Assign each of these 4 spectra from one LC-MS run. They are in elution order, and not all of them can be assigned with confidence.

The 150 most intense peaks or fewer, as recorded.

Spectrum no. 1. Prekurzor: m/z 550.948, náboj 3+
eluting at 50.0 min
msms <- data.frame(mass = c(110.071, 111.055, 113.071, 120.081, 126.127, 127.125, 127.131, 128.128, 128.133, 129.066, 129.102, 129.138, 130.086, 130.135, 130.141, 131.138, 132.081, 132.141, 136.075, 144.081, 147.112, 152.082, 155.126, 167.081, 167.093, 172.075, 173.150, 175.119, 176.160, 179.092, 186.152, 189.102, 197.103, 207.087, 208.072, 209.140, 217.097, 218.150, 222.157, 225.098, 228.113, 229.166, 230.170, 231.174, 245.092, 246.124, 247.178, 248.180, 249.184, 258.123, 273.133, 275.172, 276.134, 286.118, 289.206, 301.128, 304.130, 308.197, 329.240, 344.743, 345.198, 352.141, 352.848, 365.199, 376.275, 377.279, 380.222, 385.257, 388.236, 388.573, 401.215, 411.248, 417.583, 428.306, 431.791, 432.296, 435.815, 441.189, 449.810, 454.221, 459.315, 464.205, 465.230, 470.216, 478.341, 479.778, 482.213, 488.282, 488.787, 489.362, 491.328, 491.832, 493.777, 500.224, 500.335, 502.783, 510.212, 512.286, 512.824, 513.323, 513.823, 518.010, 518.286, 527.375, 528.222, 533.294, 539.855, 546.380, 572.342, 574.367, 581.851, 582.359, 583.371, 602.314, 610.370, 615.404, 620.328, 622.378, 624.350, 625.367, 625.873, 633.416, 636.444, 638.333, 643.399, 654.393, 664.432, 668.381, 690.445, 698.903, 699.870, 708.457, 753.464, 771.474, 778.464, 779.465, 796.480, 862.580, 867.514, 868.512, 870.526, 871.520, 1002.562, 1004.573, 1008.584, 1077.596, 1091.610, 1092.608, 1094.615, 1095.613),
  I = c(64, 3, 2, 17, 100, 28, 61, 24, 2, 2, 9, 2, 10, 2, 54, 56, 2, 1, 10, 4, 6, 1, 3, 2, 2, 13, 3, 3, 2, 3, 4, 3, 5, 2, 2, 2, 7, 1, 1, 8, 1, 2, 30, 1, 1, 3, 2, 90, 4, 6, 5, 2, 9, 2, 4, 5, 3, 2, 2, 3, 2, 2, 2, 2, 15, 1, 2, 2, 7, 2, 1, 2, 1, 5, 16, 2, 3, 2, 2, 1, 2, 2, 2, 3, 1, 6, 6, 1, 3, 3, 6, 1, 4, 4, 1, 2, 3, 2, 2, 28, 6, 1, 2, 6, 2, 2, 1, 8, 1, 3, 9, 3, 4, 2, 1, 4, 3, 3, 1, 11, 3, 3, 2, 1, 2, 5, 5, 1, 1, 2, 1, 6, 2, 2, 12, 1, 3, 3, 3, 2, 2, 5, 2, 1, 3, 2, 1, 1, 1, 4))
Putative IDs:
#1 (tmt)-SSFS(ph)HYSGLK(tmt) - very weak, 35%
#2 (tmt)-S(ph)SFSHYSGLK(tmt) - very weak, 30%
#3 (tmt)-SS(ph)FSHYSGLK(tmt) - very weak, 20%
#4 (tmt)-SSFSHYS(ph)GLK(tmt) - very weak, 10%
The site of the modification is ambiguous.
Species: Homo sapiens
Marked peaks, assuming the first:
ion	m/z
immonium H	110.071
immonium F	120.081
reporter ion	126.127
reporter ion	127.125
reporter ion	127.131
reporter ion	128.128
reporter ion	128.133
reporter ion	129.138
reporter ion	130.135
reporter ion	130.141
reporter ion	131.138
reporter ion isotope	132.141
immonium Y	136.075
whole tag	230.170
whole tag isotope	231.174
a1	289.206
y1	376.275
y1 isotope	377.279
y2	489.362
parent-H3PO4 3+	518.286
b3-H2O	533.294
y3	546.380
y4-H2O	615.404
b4-H3PO4	620.328
y4	633.416
y5-H2O	778.464
y5-H2O isotope	779.465
y5	796.480
y7-H3PO4	1002.562

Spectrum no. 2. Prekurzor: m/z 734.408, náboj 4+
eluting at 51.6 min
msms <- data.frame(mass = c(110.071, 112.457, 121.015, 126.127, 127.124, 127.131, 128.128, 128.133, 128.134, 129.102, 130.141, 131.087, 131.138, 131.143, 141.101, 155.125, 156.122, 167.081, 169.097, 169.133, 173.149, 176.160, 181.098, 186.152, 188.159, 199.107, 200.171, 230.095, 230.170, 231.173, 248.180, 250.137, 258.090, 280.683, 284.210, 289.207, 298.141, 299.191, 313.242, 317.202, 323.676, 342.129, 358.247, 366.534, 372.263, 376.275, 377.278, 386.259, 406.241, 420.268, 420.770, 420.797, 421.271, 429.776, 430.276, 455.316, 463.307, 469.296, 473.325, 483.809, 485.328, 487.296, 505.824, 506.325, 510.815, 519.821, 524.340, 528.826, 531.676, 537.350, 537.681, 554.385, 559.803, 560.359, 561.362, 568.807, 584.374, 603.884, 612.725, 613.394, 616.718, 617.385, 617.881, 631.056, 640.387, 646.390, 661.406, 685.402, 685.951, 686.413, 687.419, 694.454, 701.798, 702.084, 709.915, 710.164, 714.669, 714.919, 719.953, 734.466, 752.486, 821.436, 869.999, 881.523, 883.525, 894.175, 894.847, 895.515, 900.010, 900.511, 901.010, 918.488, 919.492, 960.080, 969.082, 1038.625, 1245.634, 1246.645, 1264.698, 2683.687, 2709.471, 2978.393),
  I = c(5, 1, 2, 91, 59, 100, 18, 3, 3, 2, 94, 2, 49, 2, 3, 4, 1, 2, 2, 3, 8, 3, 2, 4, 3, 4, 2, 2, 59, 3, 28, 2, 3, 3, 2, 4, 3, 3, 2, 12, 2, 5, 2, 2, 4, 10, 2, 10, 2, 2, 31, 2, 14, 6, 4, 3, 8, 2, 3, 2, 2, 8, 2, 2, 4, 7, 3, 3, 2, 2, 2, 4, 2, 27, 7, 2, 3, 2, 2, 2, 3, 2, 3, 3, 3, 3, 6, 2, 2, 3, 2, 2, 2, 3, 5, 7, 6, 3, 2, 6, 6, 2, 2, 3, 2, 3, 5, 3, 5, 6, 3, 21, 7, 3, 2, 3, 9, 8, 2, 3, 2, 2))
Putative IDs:
#1 (tmt)-SPK(tmt)S(ph)PTPVK(tmt)PTEPC(cam)TPSK(tmt) - strong, 95%
Elemental formula: C116[13C]16H221N26[15N]4O39PS; Species: Homo sapiens
Marked peaks:
ion	m/z
reporter ion	126.127
reporter ion	127.124
reporter ion	127.131
reporter ion	128.128
reporter ion	128.133
reporter ion	128.134
reporter ion	130.141
reporter ion	131.138
reporter ion	131.143
whole tag	230.170
whole tag isotope	231.173
y3 2+	280.683
a1	289.207
b1	317.202
y1	376.275
y1 isotope	377.278
b3 2+	386.259
b4-H3PO4 2+	420.770
b4-H3PO4 2+ isotope	421.271
y2	463.307
b5-H3PO4 2+	469.296
b6-H3PO4 2+	519.821
internal PVK(tmt)	554.385
b6-H2O 2+	559.803
y3	560.359
y3 isotope	561.362
b6 2+	568.807
b8-H3PO4 2+	617.881
y4	661.406
internal K(tmt)PTE	685.402
parent-H3PO4 4+	709.915
parent-H3PO4 4+ isotope	710.164
internal PTPVK(tmt)	752.486
y5	821.436
internal PVK(tmt)PTE	881.523
y12 2+	900.010
y12 2+ isotope	900.511
y12 2+ 2nd isotope	901.010
y6	918.488
y6 isotope	919.492
b12-H3PO4 2+	960.080
b6-H3PO4	1038.625
y9	1245.634
y9 isotope	1246.645

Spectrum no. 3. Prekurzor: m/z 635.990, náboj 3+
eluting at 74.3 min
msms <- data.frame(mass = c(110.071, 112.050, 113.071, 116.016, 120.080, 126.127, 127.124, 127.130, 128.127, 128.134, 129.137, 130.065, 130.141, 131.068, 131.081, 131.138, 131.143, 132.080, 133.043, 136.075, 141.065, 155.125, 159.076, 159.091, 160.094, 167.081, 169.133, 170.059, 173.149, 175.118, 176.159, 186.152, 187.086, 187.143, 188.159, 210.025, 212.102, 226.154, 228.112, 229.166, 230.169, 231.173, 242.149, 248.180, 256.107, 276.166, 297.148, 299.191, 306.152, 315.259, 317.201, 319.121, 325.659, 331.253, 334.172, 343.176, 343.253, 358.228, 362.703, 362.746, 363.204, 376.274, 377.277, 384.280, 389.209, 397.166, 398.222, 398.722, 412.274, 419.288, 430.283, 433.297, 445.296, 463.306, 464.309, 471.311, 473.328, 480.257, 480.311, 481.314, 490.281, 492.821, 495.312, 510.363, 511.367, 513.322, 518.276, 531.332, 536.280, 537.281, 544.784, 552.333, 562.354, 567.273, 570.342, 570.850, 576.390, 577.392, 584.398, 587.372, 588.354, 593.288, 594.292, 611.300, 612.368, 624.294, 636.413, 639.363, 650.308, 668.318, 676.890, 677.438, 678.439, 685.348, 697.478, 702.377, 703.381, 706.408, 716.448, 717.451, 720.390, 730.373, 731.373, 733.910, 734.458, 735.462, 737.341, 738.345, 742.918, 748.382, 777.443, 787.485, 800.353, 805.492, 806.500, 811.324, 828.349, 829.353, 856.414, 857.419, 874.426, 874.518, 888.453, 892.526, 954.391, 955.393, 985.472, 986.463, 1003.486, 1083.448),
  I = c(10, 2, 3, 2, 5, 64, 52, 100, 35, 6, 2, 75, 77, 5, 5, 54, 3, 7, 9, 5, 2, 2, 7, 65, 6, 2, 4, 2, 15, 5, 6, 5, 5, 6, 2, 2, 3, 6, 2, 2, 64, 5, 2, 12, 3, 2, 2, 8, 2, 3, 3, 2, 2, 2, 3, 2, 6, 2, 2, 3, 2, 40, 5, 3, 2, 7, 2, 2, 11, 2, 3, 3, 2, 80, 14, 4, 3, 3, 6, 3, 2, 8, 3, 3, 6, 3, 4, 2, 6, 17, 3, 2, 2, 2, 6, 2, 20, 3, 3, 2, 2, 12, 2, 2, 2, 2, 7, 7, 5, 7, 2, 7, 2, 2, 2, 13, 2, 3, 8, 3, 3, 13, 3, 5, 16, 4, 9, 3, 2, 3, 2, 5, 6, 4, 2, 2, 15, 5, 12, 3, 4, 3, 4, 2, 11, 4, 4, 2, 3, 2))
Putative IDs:
#1 (tmt)-S(ph)LTGC(cam)WSAGTISK(tmt) - strong, 85%
#2 (tmt)-SLT(ph)GC(cam)WSAGTISK(tmt) - very weak, 10%
The site of the modification is ambiguous.
Elemental formula: C74[13C]8H135N18[15N]2O27PS; Species: Homo sapiens
Marked peaks, assuming the first:
ion	m/z
reporter ion	126.127
reporter ion	127.124
reporter ion	127.130
reporter ion	128.127
reporter ion	128.134
reporter ion	129.137
reporter ion	130.141
internal TG-CO	131.081
reporter ion	131.138
reporter ion	131.143
immonium C(cam)	133.043
internal TG-H2O	141.065
internal TG	159.076
immonium W	159.091
immonium W isotope	160.094
whole tag	230.169
whole tag isotope	231.173
y1	376.274
y1 isotope	377.277
b1	397.166
b2-H3PO4	412.274
y2-H2O	445.296
y2	463.306
y2 isotope	464.309
b3-H3PO4	513.322
b4-H3PO4	570.342
y3	576.390
y3 isotope	577.392
b3-H2O	593.288
b3-H2O isotope	594.292
b3	611.300
b4-H2O	650.308
b4	668.318
y4	677.438
y4 isotope	678.439
y5-H2O	716.448
y5-H2O isotope	717.451
b5-H3PO4	730.373
b5-H3PO4 isotope	731.373
y5	734.458
y5 isotope	735.462
y6-H2O	787.485
a5	800.353
y6	805.492
y6 isotope	806.500
b5	828.349
b5 isotope	829.353
y7-H2O	874.518
y7	892.526
b7-H3PO4	1003.486
b7-H2O	1083.448

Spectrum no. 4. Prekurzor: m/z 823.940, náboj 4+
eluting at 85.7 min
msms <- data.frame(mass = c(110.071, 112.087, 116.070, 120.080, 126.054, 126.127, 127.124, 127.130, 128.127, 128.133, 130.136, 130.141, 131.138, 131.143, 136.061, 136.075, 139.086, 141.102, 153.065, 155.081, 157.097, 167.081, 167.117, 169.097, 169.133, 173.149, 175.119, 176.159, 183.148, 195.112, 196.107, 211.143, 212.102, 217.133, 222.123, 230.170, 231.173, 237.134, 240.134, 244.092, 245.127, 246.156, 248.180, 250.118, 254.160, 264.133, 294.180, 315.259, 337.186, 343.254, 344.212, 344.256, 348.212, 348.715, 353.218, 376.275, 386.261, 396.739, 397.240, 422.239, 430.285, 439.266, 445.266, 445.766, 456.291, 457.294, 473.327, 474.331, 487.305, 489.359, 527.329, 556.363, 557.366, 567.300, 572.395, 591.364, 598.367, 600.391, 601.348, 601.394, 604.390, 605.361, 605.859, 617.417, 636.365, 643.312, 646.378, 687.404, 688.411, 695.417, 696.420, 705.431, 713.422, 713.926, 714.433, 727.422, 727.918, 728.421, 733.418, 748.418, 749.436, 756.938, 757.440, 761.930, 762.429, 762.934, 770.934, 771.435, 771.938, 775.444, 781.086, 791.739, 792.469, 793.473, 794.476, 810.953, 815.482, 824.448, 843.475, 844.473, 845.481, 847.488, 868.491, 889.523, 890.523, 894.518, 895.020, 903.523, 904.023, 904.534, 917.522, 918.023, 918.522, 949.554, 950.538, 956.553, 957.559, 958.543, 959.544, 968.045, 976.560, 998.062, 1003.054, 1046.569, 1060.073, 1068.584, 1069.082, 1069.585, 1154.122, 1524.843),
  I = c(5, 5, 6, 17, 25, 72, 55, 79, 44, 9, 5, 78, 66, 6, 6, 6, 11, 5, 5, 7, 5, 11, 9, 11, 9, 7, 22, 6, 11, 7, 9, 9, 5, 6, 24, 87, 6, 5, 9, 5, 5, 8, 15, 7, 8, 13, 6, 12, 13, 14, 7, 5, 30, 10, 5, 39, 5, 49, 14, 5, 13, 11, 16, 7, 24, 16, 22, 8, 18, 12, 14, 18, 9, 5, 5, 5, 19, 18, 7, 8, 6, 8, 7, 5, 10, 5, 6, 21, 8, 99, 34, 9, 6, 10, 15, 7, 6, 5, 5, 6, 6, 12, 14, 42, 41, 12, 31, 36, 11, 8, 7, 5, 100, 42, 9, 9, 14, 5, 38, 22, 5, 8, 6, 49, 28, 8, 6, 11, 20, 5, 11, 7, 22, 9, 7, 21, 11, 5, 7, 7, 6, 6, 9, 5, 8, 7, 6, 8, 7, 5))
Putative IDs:
#1 (tmt)-LSGINEIPRPFSPPVTSNTS(ph)PPPAAPLAR - moderate, 70%
#2 (tmt)-LSGINEIPRPFSPPVTSNT(ph)SPPPAAPLAR - very weak, 25%
The site of the modification is ambiguous.
Species: Homo sapiens
Marked peaks, assuming the first:
ion	m/z
immonium R-NH3	112.087
immonium F	120.080
reporter ion	126.127
reporter ion	127.124
reporter ion	127.130
reporter ion	128.127
reporter ion	128.133
reporter ion	130.136
reporter ion	130.141
reporter ion	131.138
reporter ion	131.143
internal PA-CO	141.102
internal PP-CO	167.117
internal PA	169.097
y1	175.119
internal IP-CO	183.148
internal PP	195.112
internal IP	211.143
internal PF-CO	217.133
whole tag	230.170
whole tag isotope	231.173
internal PAA	240.134
internal NE	244.092
internal PF	245.127
y2	246.156
internal PR	254.160
internal PPV	294.180
a1	315.259
internal PPAA	337.186
b1	343.254
b1 isotope	344.256
y7 2+	348.212
y7 2+ isotope	348.715
internal AAPL	353.218
y8 2+	396.739
y8 2+ isotope	397.240
b2	430.285
y4-NH3	439.266
y9 2+	445.266
y9 2+ isotope	445.766
y4	456.291
b3	487.305
y5	527.329
a4	572.395
y6	598.367
b4	600.391
b4 isotope	601.394
b9 2+	605.361
b9 2+ isotope	605.859
y7	695.417
y7 isotope	696.420
b5	714.433
b11 2+	727.422
b11 2+ isotope	727.918
b11 2+ 2nd isotope	728.421
b12-H2O 2+	761.930
b12-H2O 2+ isotope	762.429
b12-H2O 2+ 2nd isotope	762.934
b12 2+	770.934
b12 2+ isotope	771.435
b12 2+ 2nd isotope	771.938
y8-NH3	775.444
y8	792.469
y8 isotope	793.473
y8 2nd isotope	794.476
b13-NH3 2+	810.953
a6	815.482
b6	843.475
b6 isotope	844.473
b6 2nd isotope	845.481
y9	889.523
y9 isotope	890.523
b15 2+	917.522
b15 2+ isotope	918.023
b7	956.553
b7 isotope	957.559
y10-H3PO4	958.543
b16 2+	968.045
b17-NH3 2+	1003.054
b18-NH3 2+	1060.073
b18 2+	1068.584
b18 2+ isotope	1069.082
b18 2+ 2nd isotope	1069.585

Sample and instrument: The biological source of the sample is Homo sapiens. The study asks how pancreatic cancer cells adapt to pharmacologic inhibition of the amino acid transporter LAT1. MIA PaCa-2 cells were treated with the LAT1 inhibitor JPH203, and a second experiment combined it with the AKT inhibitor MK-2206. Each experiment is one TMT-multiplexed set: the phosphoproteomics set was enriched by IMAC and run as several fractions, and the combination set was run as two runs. Proteins were proteolysed with trypsin. What were the spectra measured on? Q Exactive.